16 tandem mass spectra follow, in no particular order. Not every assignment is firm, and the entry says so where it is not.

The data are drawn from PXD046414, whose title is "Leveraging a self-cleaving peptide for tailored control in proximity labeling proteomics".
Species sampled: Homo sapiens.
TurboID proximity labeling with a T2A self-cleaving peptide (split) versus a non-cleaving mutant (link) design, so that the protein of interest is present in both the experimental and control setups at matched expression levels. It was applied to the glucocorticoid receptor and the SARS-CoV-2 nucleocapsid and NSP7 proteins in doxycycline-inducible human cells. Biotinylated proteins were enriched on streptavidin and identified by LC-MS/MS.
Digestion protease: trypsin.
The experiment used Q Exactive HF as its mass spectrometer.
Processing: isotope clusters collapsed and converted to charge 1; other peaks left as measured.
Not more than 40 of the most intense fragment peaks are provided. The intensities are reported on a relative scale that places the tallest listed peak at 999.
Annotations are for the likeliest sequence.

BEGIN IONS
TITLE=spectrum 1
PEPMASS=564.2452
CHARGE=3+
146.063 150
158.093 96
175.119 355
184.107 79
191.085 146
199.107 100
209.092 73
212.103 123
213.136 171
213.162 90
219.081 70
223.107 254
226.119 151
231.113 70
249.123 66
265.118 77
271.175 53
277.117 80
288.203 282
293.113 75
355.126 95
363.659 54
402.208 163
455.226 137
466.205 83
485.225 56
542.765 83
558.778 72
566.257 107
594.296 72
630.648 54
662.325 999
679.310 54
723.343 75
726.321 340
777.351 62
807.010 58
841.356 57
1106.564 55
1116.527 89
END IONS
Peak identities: 175.12 is y1 +R; 466.21 is y4 +GSM[Oxidation]; 726.32 is y6 +PY; 363.66 is y6(2+); 841.36 is y7 +D; 485.23 is y8(2+) +K; 219.08 is b2 +MS; 158.09 is y1-17; 402.21 is y4-64; 662.33 is y6-64; 777.35 is y7-64; 191.09 is a2; 455.23 is internal PNKD
Match: MSYEPNKDPYGSM[Oxidation]R 90%
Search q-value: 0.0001
Protein's organism: Homo sapiens

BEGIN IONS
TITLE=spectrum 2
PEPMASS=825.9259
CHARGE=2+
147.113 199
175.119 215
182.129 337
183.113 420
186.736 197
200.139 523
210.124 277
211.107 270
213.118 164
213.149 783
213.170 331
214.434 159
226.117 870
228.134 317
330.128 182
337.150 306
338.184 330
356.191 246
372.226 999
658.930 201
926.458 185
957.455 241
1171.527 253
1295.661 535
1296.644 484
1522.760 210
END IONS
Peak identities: 147.11 is y1 +K; 372.23 is y3 +PQ; 957.46 is y8; 1295.66 is y11 +PQL; 1522.76 is y13 +VQ; 228.13 is b2 +QV; 356.19 is b3 +Q; 210.12 is b2-18; 211.11 is b2-17; 338.18 is b3-18; 200.14 is a2; 226.12 is internal QP; 330.13 is internal EAE
Match: QVQPQLQQEAEPQK 90%
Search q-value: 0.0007
Protein's organism: Homo sapiens

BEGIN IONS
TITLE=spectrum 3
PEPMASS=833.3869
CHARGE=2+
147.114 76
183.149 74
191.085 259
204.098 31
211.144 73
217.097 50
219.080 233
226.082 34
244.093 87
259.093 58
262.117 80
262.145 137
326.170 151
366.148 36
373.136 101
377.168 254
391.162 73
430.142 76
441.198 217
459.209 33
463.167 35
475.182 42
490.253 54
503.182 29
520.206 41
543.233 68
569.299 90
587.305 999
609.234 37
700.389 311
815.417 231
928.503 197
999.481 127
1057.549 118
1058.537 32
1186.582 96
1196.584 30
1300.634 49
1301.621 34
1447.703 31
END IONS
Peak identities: 147.11 is y1 +K; 262.15 is y2 +D; 377.17 is y3 +D; 490.25 is y4 +I; 587.31 is y5 +P; 700.39 is y6 +L; 815.42 is y7 +D; 928.50 is y8 +L; 1057.55 is y9 +E; 1186.58 is y10 +E; 1300.63 is y11 +N; 1447.70 is y12 +F; 219.08 is b2 +SM; 366.15 is b3 +F; 609.23 is b5 +NE; 569.30 is y5-18; 463.17 is b4-17; 191.09 is a2; 183.15 is internal LP-28; 211.14 is internal LP; 226.08 is internal NE-18; 244.09 is internal NE; 259.09 is internal EE; 262.12 is internal FN; 326.17 is internal DLP; 373.14 is internal NEE; 391.16 is internal FNE; 441.20 is internal PIDD; 520.21 is internal FNEE
Match: SMFNEELDLPIDDK 99%
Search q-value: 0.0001
Protein's organism: Homo sapiens

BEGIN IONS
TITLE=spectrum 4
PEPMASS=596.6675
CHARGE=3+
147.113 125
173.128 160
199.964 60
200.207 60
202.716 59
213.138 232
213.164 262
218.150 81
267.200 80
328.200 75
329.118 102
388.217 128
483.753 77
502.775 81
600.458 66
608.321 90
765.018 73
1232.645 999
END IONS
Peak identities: 147.11 is y1 +K; 218.15 is y2 +A; 388.22 is b6(2+); 502.78 is b9(2+) +SAA; 1232.65 is b11 +LD; 328.20 is y3-18; 608.32 is b11-17(2+)
Match: RRPLHDSAALDPLQAK 90%
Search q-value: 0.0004
Protein's organism: Homo sapiens

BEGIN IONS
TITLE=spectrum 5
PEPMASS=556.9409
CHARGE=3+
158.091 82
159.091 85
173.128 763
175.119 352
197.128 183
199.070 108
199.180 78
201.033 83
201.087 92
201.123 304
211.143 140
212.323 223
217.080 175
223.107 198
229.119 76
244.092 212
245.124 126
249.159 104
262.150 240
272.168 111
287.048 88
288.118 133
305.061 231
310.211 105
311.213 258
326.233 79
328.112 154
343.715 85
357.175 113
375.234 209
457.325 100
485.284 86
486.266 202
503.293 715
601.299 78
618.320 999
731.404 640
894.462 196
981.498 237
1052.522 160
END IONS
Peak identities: 175.12 is y1 +R; 262.15 is y2 +S; 375.23 is y3 +I; 503.29 is y4 +Q; 618.32 is y5 +D; 731.40 is y6 +L; 894.46 is y7 +Y; 981.50 is y8 +S; 201.12 is b2 +TV; 158.09 is y1-17; 245.12 is y2-17; 485.28 is y4-18; 486.27 is y4-17; 173.13 is a2; 199.07 is internal ES-18; 201.09 is internal EA; 217.08 is internal ES; 229.12 is internal VE; 244.09 is internal DQ; 288.12 is internal SEA; 357.18 is internal LDQ
Match: TVESEAASYLDQISR 99%
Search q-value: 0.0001
Protein's organism: Homo sapiens

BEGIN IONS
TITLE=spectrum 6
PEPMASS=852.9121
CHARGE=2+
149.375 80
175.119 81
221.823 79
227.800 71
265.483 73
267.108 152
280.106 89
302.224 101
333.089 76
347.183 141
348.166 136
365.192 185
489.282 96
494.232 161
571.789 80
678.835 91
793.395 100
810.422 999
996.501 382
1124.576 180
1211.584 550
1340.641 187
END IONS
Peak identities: 175.12 is y1 +R; 489.28 is y4 +VSQ; 810.42 is y7 +PSH; 996.50 is y8 +W; 1124.58 is y9 +Q; 1211.58 is y10 +S; 1340.64 is y11 +E; 365.19 is b3 +INH; 494.23 is b4 +E; 793.40 is y7-17; 347.18 is b3-18; 348.17 is b3-17; 267.11 is internal HE
Match: INHESQWPSHVSQR 99%
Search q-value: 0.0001
Protein's organism: Homo sapiens

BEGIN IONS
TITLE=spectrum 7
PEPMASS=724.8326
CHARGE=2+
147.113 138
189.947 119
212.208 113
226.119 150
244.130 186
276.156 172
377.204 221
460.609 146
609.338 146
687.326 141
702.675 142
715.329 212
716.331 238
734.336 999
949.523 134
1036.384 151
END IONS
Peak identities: 147.11 is y1 +K; 276.16 is y2 +E; 377.20 is y3 +T; 734.34 is y6 +PME; 244.13 is b2 +KD; 715.33 is b6; 226.12 is b2-18
Match: KDDENIPMETEK 90%
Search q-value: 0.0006
Protein's organism: Homo sapiens

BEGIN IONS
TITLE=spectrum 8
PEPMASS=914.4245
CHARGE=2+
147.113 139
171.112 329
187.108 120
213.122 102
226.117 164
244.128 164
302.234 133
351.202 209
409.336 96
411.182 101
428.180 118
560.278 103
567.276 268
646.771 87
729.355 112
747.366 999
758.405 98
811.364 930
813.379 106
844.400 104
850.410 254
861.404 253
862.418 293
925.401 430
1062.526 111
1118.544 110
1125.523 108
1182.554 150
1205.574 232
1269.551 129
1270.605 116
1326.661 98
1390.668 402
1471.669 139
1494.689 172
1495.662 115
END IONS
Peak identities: 147.11 is y1 +K; 351.20 is y3 +GF; 567.28 is y5 +SE; 811.36 is y7 +PM[Oxidation]; 925.40 is y8 +N; 1125.52 is y10 +SI; 1182.55 is y11 +G; 171.11 is b2 +IG; 747.37 is y7-64; 861.40 is y8-64; 1118.54 is y11-64; 1205.57 is y12-64; 226.12 is internal GVS-18; 244.13 is internal GVS
Match: IGVSSDSGSINPM[Oxidation]SEGFK 90%
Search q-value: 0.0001
Protein's organism: Homo sapiens

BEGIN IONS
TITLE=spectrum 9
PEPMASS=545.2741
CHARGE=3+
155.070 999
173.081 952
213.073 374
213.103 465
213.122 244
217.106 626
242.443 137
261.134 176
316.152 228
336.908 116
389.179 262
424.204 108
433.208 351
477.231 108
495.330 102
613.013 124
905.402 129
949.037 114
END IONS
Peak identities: 433.21 is y3 +EER; 217.11 is y3(2+)
Match: DFLSAPQSLLEEER 60% / something else 40%

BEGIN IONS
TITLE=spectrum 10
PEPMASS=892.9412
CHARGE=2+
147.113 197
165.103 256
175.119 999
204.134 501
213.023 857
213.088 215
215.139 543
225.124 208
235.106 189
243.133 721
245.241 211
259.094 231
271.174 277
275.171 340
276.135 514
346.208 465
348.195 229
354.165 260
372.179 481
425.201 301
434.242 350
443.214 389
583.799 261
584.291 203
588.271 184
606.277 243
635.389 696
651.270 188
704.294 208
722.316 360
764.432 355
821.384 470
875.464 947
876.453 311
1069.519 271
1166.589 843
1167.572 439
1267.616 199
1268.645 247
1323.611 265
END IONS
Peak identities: 147.11 is y1 +K; 204.13 is y2 +G; 275.17 is y3 +A; 346.21 is y4 +A; 875.46 is y9; 1069.52 is y11 +GH; 1166.59 is y12 +P; 583.80 is y12(2+); 1267.62 is y13 +T; 243.13 is b2 +EL; 225.12 is b2-18; 1323.61 is b12-17; 215.14 is a2; 651.27 is internal PGHTEE
Match: ELFQTPGHTEEAVAAGK 99%
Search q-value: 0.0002
Protein's organism: Homo sapiens

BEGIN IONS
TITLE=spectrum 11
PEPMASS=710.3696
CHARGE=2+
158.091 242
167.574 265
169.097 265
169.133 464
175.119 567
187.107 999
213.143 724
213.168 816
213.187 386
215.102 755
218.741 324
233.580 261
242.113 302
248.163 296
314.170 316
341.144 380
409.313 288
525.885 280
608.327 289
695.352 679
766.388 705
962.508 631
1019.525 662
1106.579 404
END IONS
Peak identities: 248.16 is y2 +TK; 608.33 is y6; 695.35 is y7 +S; 766.39 is y8 +A; 962.51 is y10 +PV; 1019.53 is y11 +G; 1106.58 is y12 +S; 215.10 is b2 +VD; 314.17 is b3 +V; 187.11 is a2; 242.11 is internal SGP
Match: VDVSGPVASTATSTK 99%
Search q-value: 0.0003
Protein's organism: Homo sapiens

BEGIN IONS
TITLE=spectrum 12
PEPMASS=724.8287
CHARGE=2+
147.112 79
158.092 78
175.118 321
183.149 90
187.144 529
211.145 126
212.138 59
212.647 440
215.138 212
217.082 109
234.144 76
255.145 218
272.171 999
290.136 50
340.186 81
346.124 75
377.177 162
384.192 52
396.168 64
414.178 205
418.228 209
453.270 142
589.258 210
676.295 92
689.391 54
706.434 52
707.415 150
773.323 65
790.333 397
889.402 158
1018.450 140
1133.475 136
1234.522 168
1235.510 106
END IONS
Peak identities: 175.12 is y1 +R; 377.18 is y3 +SD; 589.26 is y5 +PD; 676.30 is y6 +S; 790.33 is y7 +N; 889.40 is y8 +V; 1018.45 is y9 +E; 1133.48 is y10 +D; 1234.52 is y11 +T; 215.14 is b2 +TL; 158.09 is y1-17; 187.14 is a2; 217.08 is internal TD; 346.12 is internal TDE
Match: TLTDEVNSPDSDR 99%
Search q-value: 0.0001
Protein's organism: Homo sapiens

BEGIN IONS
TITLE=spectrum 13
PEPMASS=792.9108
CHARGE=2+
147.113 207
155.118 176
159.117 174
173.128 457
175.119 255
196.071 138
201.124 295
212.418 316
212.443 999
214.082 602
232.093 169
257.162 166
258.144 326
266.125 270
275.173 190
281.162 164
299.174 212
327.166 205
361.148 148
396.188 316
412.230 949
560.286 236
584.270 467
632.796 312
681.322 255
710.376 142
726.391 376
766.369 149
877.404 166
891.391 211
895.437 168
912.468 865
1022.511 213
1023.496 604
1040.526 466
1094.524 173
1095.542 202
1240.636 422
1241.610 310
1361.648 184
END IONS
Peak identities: 147.11 is y1 +K; 275.17 is y2 +Q; 412.23 is y3 +H; 726.39 is y6 +NSI; 912.47 is y7 +W; 1040.53 is y8 +Q; 1240.64 is y10 +SI; 232.09 is b3 +GSS; 257.16 is y2-18; 258.14 is y2-17; 895.44 is y7-17; 1022.51 is y8-18; 1023.50 is y8-17; 214.08 is b3-18; 327.17 is b4-18; 173.13 is internal SI-28; 201.12 is internal SI; 266.13 is internal HQ
Match: GSSISIQWNSIHQK 99%
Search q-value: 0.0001
Protein's organism: Homo sapiens

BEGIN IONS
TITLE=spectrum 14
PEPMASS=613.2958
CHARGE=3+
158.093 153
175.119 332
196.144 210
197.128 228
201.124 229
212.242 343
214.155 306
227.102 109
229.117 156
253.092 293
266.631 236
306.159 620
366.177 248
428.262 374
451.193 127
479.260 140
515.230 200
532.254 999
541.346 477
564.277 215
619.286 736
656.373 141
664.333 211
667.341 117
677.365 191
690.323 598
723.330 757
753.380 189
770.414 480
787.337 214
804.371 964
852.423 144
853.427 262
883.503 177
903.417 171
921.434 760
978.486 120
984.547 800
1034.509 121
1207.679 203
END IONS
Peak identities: 175.12 is y1 +R; 306.16 is y2 +M; 532.25 is y4 +PE; 266.63 is y4(2+); 619.29 is y5 +S; 690.32 is y6 +A; 804.37 is y7 +N; 451.19 is b4; 564.28 is b5 +I; 677.37 is b6 +L; 921.43 is b8 +ED; 1034.51 is b9 +I; 158.09 is y1-17; 515.23 is y4-17; 787.34 is y7-17; 903.42 is b8-18; 201.12 is internal DI-28; 227.10 is internal PE; 229.12 is internal DI; 253.09 is internal HD; 366.18 is internal HDI; 479.26 is internal HDIL
Match: TPHDILEDINASPEMR 99%
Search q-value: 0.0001
Protein's organism: Homo sapiens

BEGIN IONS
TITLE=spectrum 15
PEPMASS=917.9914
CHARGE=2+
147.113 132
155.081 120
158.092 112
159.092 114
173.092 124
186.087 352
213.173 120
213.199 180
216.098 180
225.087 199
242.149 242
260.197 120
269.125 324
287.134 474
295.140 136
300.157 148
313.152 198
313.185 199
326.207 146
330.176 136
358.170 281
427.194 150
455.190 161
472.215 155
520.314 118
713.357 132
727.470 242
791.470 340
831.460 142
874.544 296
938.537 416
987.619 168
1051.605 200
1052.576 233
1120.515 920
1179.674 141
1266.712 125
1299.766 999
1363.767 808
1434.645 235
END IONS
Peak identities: 147.11 is y1 +K; 260.20 is y2 +L; 520.31 is y4 +M[Oxidation]I; 791.47 is y7 +GTL; 938.54 is y8 +F; 1179.67 is y10 +QL; 1266.71 is y11 +S; 1363.77 is y12 +P; 173.09 is b2 +AT; 287.13 is b3 +N; 358.17 is b4 +A; 472.22 is b5 +N; 727.47 is y7-64; 874.54 is y8-64; 987.62 is y9-64; 1299.77 is y12-64; 155.08 is b2-18; 269.13 is b3-18; 455.19 is b5-17; 330.18 is a4; 158.09 is internal NA-28; 186.09 is internal NA; 216.10 is internal TN; 242.15 is internal QL; 295.14 is internal PSQ-18; 313.15 is internal PSQ; 427.19 is internal NPSQ
Match: ATNANPSQLFGTLM[Oxidation]ILK 99%
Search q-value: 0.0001
Protein's organism: Homo sapiens

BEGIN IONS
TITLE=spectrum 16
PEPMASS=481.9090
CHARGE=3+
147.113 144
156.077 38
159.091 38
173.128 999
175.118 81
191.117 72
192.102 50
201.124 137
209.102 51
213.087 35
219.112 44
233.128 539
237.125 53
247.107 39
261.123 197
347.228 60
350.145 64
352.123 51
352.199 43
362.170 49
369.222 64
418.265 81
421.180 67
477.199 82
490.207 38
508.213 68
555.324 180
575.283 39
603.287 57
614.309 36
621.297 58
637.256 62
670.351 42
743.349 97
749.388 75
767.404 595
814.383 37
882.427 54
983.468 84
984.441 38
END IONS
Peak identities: 147.11 is y1 +K; 347.23 is y3 +SL; 418.27 is y4 +A; 555.32 is y5 +H; 670.35 is y6 +D; 767.40 is y7 +P; 882.43 is y8 +D; 201.12 is b2 +TV; 749.39 is y7-18; 173.13 is a2; 209.10 is internal HA; 213.09 is internal DP; 233.13 is internal PY-28; 261.12 is internal PY; 350.15 is internal PDH; 362.17 is internal PYT; 421.18 is internal PDHA; 477.20 is internal PYTD; 508.21 is internal PDHAS; 621.30 is internal PDHASL
Match: TVPYTDPDHASLK 99%
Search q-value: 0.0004
Protein's organism: Homo sapiens